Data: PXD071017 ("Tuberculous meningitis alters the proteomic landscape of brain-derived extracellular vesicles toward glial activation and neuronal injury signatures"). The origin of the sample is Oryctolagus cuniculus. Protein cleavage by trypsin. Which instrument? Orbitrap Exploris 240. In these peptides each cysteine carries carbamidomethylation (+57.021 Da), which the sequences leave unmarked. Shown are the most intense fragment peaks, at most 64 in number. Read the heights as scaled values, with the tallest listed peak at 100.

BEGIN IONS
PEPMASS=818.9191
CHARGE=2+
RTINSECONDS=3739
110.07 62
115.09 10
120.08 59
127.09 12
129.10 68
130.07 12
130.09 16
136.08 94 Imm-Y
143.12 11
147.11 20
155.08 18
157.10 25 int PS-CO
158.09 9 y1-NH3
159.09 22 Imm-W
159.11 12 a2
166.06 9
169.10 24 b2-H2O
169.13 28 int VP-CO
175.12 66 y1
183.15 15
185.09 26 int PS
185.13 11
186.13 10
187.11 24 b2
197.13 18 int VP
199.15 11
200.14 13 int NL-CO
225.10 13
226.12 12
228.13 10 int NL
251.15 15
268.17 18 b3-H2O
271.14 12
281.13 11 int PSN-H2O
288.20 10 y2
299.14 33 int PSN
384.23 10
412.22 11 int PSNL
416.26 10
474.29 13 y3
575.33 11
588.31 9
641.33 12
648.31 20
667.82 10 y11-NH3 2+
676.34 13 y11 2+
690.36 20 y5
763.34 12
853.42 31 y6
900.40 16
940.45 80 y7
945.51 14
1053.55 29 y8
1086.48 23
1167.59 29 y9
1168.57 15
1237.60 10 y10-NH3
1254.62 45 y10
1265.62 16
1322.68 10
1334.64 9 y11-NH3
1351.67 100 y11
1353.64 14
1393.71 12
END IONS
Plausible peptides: {"VSVPSNLSYSEWLR": "99%"}
Mods: none; Molecular formula: C74H113N19O23; Monoisotopic mass: 1635.8257 Da; Error: -1.2 ppm; Matched intensity: 59%; Bond coverage: 11 of 13; Organism: Oryctolagus cuniculus; Order not fixed by the main ion series: V1-S2, S10-E11
Looks chimeric with: YSDPGPVYDCLVWHDGETWR [z=3] - 648.31 = y5; 763.34 = y6; 900.40 = y7; 1086.48 = y8